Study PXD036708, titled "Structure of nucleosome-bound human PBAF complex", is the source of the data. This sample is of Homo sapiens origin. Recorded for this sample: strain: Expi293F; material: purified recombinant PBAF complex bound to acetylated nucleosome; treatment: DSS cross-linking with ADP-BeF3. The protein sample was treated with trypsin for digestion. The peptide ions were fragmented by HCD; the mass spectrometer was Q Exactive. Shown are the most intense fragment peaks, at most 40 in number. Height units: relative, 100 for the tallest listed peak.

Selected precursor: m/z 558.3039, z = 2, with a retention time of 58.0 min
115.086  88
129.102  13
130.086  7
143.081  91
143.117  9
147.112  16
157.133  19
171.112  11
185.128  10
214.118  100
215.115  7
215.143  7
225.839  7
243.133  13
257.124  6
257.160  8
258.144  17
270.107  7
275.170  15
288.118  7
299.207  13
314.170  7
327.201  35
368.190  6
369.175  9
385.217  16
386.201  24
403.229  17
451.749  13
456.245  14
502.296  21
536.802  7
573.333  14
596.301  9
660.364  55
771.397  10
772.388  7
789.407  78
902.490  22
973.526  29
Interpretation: [Carbamyl]-VAIESAVQQK
Estimated confidence: 0.90
Other possibilities: none
Theoretical neutral mass: 1114.5982 Da | Precursor mass error: -4.5 ppm | Intensity explained: 95% | Cleavages seen: 9 of 9 | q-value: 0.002 | Taxon: Homo sapiens | Observed mass: 1114.593 Da | Order taken from the database: none
Fragment matches:
mz,ion
115.086,a1
129.102,y1-H2O
130.086,y1-NH3
143.081,b1
143.117,int. AV-CO
147.112,y1
157.133,int. AI-CO
171.112,int. AV
185.128,int. AI
214.118,b2
243.133,int. IE
257.124,int. QQ
257.160,y2-H2O
258.144,y2-NH3
270.107,int. ESA-H2O
275.170,y2
288.118,int. ESA
299.207,a3
314.170,int. AIE
327.201,b3
385.217,y3-H2O
386.201,y3-NH3
403.229,y3
451.749,y8++
456.245,b4
502.296,y4
573.333,y5
596.301,b6-H2O
660.364,y6
771.397,y7-H2O
772.388,y7-NH3
789.407,y7
902.490,y8
973.526,y9